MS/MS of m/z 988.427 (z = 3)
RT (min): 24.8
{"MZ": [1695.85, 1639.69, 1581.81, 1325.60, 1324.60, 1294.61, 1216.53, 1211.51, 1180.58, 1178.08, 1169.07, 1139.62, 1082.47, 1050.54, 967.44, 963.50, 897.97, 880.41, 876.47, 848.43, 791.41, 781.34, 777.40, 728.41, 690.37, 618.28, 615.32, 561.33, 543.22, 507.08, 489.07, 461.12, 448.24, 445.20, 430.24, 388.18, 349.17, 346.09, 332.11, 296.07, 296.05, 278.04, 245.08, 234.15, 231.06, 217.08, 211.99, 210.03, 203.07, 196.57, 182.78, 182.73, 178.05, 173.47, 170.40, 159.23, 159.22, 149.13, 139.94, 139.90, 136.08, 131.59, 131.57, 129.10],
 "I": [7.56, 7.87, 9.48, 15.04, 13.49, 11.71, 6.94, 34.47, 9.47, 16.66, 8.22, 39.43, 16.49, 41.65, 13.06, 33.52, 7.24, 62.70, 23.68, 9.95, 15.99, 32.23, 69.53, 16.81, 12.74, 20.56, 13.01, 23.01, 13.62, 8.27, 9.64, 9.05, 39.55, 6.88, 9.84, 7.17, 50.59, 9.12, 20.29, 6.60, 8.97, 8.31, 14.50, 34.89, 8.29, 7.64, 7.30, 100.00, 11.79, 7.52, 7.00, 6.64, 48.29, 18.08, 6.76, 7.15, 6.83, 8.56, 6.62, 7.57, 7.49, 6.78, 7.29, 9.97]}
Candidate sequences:
* KSGDTEYVSDEIDDDDESSVSEIVDSK: 99%
Matched intensity: 58% | Observed mass: 2962.259 Da
Labelled peaks: 129.10 [y1-H2O]; 136.08 [imm. Y]; 203.07 [int SD]; 217.08 [int DT]; 231.06 [int DD]; 234.15 [y2]; 245.08 [int DE]; 332.11 [int SDE]; 346.09 [int DDD]; 349.17 [y3]; 388.18 [b4]; 445.20 [int SDEI]; 448.24 [y4]; 461.12 [int DDDD]; 561.33 [y5]; 618.28 [b6]; 690.37 [y6]; 777.40 [y7]; 781.34 [b7]; 876.47 [y8]; 880.41 [b8]; 963.50 [y9]; 967.44 [b9]; 1050.54 [y10]; 1082.47 [b10]; 1211.51 [b11]; 1294.61 [y12]; 1324.60 [b12]; 1325.60 [b12 isotope]; 1639.69 [y15]

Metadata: The sample is from Candidatus Kuenenia stuttgartensis. For digestion, trypsin was used. The peptide ions were fragmented by HCD; the mass spectrometer was Orbitrap Fusion.